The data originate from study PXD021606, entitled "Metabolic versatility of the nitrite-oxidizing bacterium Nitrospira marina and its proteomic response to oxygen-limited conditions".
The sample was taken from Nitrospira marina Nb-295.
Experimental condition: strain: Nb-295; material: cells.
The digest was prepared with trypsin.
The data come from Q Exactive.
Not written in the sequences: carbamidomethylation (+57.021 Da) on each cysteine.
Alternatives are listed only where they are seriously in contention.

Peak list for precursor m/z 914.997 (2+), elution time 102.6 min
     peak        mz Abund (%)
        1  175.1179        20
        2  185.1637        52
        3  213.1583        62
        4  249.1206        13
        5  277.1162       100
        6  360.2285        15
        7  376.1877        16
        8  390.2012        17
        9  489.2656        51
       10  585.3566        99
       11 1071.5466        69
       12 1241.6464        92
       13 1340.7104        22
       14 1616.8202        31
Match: VIFEVGLSDFHPELVK [probable, 90%]
Modifications: none; Elemental formula: C87H133N19O24; Monoisotopic mass: 1827.9771 Da; Matched intensity: 95%; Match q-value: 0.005; Protein: Ribonuclease Y (rny, A0ABM8RJZ5); Residues: 311-326; Residues whose order the peaks leave open: V1-I2, G6-L7, S8-H11, P12-K16
Assignments:
185.1637: a2
213.1583: b2
249.1206: internal FE-CO
277.1162: internal FE
360.2285: b3
390.2012: internal IFE
489.2656: b4
585.3566: y5
1071.5466: y9
1241.6464: y11
1340.7104: y12
1616.8202: y14